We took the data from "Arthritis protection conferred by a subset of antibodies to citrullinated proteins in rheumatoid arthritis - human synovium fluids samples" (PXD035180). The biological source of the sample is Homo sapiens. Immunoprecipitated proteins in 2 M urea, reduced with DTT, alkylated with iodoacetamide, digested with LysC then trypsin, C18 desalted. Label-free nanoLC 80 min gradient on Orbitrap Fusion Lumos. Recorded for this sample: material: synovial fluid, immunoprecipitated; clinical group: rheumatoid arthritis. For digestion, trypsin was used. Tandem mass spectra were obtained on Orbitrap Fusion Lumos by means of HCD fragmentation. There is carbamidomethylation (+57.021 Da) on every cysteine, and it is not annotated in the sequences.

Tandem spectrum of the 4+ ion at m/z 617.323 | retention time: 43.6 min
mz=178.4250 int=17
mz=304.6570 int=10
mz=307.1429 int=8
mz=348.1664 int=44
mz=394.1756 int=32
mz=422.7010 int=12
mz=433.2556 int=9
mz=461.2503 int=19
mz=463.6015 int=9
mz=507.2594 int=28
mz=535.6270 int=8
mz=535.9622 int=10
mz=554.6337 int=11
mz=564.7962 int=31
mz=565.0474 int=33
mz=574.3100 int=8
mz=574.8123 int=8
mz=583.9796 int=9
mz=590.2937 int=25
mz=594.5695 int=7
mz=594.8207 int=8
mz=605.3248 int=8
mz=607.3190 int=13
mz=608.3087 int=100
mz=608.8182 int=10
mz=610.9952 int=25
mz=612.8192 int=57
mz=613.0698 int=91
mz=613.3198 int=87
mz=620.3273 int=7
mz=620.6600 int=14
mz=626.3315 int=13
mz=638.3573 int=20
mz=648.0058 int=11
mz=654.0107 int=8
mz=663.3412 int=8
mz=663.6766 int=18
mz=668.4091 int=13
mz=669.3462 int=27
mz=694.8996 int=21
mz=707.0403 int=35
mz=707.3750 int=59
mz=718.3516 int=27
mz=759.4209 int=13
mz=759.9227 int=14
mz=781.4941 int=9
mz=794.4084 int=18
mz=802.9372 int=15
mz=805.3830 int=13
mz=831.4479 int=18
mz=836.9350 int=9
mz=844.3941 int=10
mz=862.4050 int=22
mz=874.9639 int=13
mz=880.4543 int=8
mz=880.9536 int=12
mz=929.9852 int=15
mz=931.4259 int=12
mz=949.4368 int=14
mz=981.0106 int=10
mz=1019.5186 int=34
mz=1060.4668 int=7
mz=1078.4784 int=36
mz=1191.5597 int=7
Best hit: no reliable match
Measured neutral mass: 2465.263 Da